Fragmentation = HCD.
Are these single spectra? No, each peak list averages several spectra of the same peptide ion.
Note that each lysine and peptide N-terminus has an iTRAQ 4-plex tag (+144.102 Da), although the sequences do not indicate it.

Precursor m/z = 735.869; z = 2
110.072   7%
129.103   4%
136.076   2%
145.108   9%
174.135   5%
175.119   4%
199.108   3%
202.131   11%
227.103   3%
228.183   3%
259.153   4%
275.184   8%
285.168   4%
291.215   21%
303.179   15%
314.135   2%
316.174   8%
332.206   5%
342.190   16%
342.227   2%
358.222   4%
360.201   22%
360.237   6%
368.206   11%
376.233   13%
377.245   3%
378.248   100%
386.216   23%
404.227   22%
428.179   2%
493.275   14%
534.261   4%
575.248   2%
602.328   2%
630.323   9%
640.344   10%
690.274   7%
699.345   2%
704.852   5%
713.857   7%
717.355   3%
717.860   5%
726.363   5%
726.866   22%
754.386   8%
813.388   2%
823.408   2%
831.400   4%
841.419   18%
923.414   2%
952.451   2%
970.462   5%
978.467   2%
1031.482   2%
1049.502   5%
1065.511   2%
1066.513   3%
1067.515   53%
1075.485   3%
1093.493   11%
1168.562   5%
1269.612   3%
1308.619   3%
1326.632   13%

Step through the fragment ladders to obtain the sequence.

The uncharged mass of the precursor at m/z 735.869 (2+) is 1469.723 Da.

Start at 19.018 (water plus a proton) and follow the y series from the C-terminus:
y1 291.215: +272.197 = K(+144.10)
y2 378.248: +87.033 = S
y3 493.275: +115.027 = D
y4 640.344: +147.069 = F
y5 754.386: +114.042 = N
y6 841.419: +87.033 = S
y7 970.462: +129.043 = E
y8 1067.515: +97.053 = P
y9 1168.562: +101.047 = T
y10 1269.612: +101.050 = T
From the last y ion to the intact peptide (MH+): 201.12 = G with the terminal +144.10

b ladder, starting at 1.007 for a proton, read from the N-terminus:
b1 202.131: +201.124 = G with the terminal +144.10
b2 303.179: +101.048 = T
b3 404.227: +101.048 = T
b5 630.323: +226.096 = a gap, perhaps E + P
b6 717.355: +87.032 = S
b7 831.400: +114.045 = N
b8 978.467: +147.067 = F
b9 1093.493: +115.026 = D
Step from the last b ion to MH+ less water: 359.23 = a gap, perhaps K(+144.10) + S

This spectrum was matched to GTTPESNFDSK, which has a computed mass of 1469.724 Da.

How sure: almost certain, 99%
Matched peaks: {"intact tag": 145.108, "a1": 174.135, "TP internal": 199.108, "b1": 202.131, "PE internal": 227.103, "a2": 275.184, "b2-H2O": 285.168, "y1": 291.215, "b2": 303.179, "PES internal": 314.135, "y2-H2O": 360.237, "a3": 376.233, "y2": 378.248, "b3-H2O": 386.216, "b3": 404.227, "PESN internal": 428.179, "y3": 493.275, "y8(2+)": 534.261, "PESNF internal": 575.248, "a5": 602.328, "b5": 630.323, "y4": 640.344, "PESNFD internal": 690.274, "b6-H2O": 699.345, "b6": 717.355, "p-H2O(2+)": 726.866, "y5": 754.386, "b7-H2O": 813.388, "y6-H2O": 823.408, "b7": 831.400, "y6": 841.419, "y7-H2O": 952.451, "y7": 970.462, "b8": 978.467, "y8-H2O": 1049.502, "a9": 1065.511, "y8": 1067.515, "b9-H2O": 1075.485, "b9": 1093.493, "y9": 1168.562, "y10": 1269.612}